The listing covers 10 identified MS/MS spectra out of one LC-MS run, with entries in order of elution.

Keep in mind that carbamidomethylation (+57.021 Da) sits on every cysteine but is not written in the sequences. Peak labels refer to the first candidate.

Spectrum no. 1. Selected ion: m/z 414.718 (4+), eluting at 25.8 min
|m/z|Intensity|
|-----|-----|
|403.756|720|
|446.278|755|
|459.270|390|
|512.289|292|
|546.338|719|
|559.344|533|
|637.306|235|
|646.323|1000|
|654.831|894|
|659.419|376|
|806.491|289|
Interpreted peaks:
- y4, 546.34
- y5 +I, 659.42
- y6 +F, 806.49
- y6++, 403.76
- y11++, 654.83
- y7-H2O++, 459.27
- y11-NH3++, 646.32
Putative peptide: LAYGDNSEFIKDKR
ID confidence: 0.90
Not ruled out: -
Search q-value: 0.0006
Observed mass: 1654.843 Da

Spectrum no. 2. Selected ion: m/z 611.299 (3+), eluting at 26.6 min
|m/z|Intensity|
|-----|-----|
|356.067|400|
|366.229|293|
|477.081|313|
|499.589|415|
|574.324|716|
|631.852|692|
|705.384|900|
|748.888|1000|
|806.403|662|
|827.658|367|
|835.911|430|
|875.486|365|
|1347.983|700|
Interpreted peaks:
- y10++, 574.32
- y12++ +FD, 705.38
- y13++ +S, 748.89
- y13+++, 499.59
- y14++ +D, 806.40
Putative peptide: YGDSFDGKTASLCVRR
ID confidence: 0.90
Not ruled out: -
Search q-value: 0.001
Observed mass: 1830.875 Da

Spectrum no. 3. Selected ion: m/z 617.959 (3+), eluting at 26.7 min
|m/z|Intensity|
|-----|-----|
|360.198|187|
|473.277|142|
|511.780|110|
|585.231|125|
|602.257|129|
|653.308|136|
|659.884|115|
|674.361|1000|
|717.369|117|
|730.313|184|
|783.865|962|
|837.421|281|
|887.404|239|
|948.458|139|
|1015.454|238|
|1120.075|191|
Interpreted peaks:
- y3 +ANR, 360.20
- y4 +I, 473.28
- y7 +GGS, 674.36
- y8 +Y, 837.42
- y14++, 783.87
- b9, 1015.45
- y9-NH3, 948.46
- b6-H2O, 653.31
Putative peptide: DGINDRTDQYGGSIANR
ID confidence: 0.90
Not ruled out: -
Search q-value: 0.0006
Observed mass: 1850.855 Da

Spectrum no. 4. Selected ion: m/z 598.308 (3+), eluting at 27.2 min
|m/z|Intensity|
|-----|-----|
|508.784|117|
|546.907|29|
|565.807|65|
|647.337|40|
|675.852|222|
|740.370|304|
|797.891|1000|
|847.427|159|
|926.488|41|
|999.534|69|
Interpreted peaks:
- y9++, 508.78
- y10++ +N, 565.81
- y11++ +Y, 647.34
- y12++ +G, 675.85
- y13++ +E, 740.37
- y14++ +D, 797.89
- y15++ +V, 847.43
- y9-NH3, 999.53
Putative peptide: VVDEGYNPSYGARPLR
ID confidence: 0.90
Not ruled out: -
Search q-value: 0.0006
Observed mass: 1791.902 Da

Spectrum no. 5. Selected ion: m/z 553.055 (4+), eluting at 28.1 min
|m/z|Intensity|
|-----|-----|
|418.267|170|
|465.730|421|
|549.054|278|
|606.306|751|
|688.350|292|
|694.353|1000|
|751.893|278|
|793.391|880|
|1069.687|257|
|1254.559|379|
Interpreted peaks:
- y6, 793.39
- y7++ +H, 465.73
- y10++ +PAL, 606.31
- y12++ +KY, 751.89
- b7++, 418.27
Putative peptide: KSQILHKYPALHVEENFR
ID confidence: 0.90
Not ruled out: -
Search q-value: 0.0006
Observed mass: 2208.191 Da

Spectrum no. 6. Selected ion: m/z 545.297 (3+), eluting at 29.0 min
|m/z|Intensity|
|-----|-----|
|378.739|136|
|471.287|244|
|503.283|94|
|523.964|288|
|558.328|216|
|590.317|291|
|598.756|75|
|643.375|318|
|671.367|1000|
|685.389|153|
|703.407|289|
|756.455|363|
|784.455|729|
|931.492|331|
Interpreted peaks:
- y5, 503.28
- y6 +S, 590.32
- y7 +L, 703.41
- b6, 671.37
- b7 +I, 784.46
- b8 +M(+15.99), 931.49
- y7-H2O, 685.39
- a6, 643.38
- a7, 756.46
- precursor-CH4SO+++, 523.96
Putative peptide: VRNGPFIM(+15.99)LSATKPS
ID confidence: 0.90
Not ruled out: -
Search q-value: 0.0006
Observed mass: 1632.869 Da

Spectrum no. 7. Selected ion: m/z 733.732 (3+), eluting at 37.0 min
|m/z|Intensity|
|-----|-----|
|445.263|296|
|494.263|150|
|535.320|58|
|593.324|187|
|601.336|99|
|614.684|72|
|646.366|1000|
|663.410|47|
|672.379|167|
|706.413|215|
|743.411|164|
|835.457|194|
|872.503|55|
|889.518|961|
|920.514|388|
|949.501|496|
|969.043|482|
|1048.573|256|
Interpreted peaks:
- y5, 535.32
- y6 +K, 663.41
- y8 +PE, 889.52
- y8++, 445.26
- y17++, 920.51
- y18++ +P, 969.04
- y18+++, 646.37
- y8-NH3, 872.50
- internal PPEGI, 494.26
- internal PEKFV, 601.34
Putative peptide: FDPPEGIVIENVPEKFVAAK
ID confidence: 0.90
Not ruled out: -
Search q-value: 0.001
Observed mass: 2198.174 Da

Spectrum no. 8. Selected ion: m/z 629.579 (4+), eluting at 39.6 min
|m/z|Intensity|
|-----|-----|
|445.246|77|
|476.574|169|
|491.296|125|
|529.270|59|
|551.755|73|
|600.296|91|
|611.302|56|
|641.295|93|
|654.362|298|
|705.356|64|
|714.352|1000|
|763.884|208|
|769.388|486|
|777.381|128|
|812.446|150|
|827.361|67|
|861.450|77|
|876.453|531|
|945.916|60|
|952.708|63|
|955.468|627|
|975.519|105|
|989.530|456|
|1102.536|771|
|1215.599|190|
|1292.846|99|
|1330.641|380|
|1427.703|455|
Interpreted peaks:
- y4, 491.30
- y5 +Y, 654.36
- y6 +D, 769.39
- y7 +W, 955.47
- y8 +F, 1102.54
- y9 +I, 1215.60
- y10 +D, 1330.64
- y11 +P, 1427.70
- y11++, 714.35
- y11+++, 476.57
- y12++ +V, 763.88
- b7, 777.38
- b8 +V, 876.45
- b9 +L, 989.53
- y11-H2O++, 705.36
- y14-NH3++, 861.45
Putative peptide: LYADKADVLVPDIFWDYTSRK
ID confidence: 0.99
Not ruled out: -
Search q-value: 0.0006
Observed mass: 2514.287 Da

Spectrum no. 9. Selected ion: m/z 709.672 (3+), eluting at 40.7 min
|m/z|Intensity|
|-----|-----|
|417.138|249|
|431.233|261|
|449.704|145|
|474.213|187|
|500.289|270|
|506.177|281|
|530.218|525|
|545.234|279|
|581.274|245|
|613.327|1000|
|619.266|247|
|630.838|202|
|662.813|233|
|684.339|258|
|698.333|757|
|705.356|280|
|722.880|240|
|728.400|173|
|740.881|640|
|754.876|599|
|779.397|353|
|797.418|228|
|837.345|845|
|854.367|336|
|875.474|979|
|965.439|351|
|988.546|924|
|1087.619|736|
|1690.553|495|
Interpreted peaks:
- y5, 506.18
- y6 +L, 619.27
- b5, 545.23
- b7 +YE, 837.35
- b8 +K, 965.44
- b11++ +M(+15.99)LV, 662.81
- b12++ +A, 698.33
- b13++ +L, 754.88
- b8-H2O++, 474.21
- internal M(+15.99)LVA, 431.23
Putative peptide: DTRGDYEKM(+15.99)LVALLGEDDA
ID confidence: 0.90
Not ruled out: -
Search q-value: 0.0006
Observed mass: 2125.994 Da

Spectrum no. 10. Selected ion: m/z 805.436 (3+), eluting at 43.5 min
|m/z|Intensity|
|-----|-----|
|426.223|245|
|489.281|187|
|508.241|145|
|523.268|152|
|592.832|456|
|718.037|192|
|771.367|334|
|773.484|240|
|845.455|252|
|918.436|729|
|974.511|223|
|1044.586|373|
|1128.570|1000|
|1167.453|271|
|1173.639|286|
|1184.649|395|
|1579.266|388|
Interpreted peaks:
- y7, 773.48
- y10 +DGV, 1044.59
- y11 +E, 1173.64
- b7, 771.37
- b8 +F, 918.44
- b9++ +P, 508.24
- b10 +L, 1128.57
Putative peptide: KLDDNGQFPLLEDGVDLATIIK
ID confidence: 0.90
Not ruled out: -
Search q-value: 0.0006
Observed mass: 2413.286 Da

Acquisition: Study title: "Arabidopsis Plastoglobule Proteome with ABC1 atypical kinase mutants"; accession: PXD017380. Taxon: Arabidopsis thaliana. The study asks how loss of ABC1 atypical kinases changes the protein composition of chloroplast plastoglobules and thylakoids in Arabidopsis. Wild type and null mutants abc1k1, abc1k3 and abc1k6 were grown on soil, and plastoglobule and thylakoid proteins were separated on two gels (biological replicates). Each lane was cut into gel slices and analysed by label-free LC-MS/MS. Sample conditions: strain: Col-0; time: 2.5 weeks growth; medium: soil, 16 hour photoperiod. The peptides result from digestion with trypsin. Acquisition was done on Q Exactive.